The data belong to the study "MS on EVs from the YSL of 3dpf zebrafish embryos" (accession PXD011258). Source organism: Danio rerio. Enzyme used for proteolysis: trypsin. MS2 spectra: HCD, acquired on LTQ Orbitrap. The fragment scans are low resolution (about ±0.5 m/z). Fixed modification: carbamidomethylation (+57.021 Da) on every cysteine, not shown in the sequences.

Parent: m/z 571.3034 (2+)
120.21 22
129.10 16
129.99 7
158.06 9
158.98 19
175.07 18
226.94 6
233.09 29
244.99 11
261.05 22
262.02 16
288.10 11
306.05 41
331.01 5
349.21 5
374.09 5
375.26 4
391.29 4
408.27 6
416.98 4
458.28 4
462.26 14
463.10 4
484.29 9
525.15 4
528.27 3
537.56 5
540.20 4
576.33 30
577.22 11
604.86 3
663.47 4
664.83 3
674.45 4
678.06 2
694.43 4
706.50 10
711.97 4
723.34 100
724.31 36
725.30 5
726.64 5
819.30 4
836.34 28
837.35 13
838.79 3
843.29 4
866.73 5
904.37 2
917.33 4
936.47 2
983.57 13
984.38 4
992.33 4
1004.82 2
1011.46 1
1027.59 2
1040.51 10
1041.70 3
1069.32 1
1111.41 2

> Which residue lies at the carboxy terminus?
Arginine, symbol R.

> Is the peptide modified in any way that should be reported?
No, none.

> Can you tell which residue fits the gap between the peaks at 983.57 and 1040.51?
The distance between the peaks is 56.94, which fits the residue mass of glycine (G), 57.02.

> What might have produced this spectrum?
TGFIFNSISR, 99%

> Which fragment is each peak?
175.07 y_1
462.26 y_4
576.33 y_5
723.34 y_6
836.34 y_7
983.57 y_8
1040.51 y_9
158.98 b_2
306.05 b_3
158.06 y_1-NH3
244.99 y_2-NH3
819.30 y_7-NH3
288.10 b_3-H2O
391.29 a_4
120.21 imm. F
463.10 y_4 isotope
577.22 y_5 isotope
724.31 y_6 isotope
837.35 y_7 isotope
984.38 y_8 isotope
1041.70 y_9 isotope

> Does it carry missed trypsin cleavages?
No, none.

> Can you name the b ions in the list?
b2 and b3.

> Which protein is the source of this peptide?
Fibulin-1 (fbln1, O42182), residues 361 to 370.

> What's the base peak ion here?
The peak at m/z 723.34 is y_6: the last 6 residues (FNSISR), charge 1+.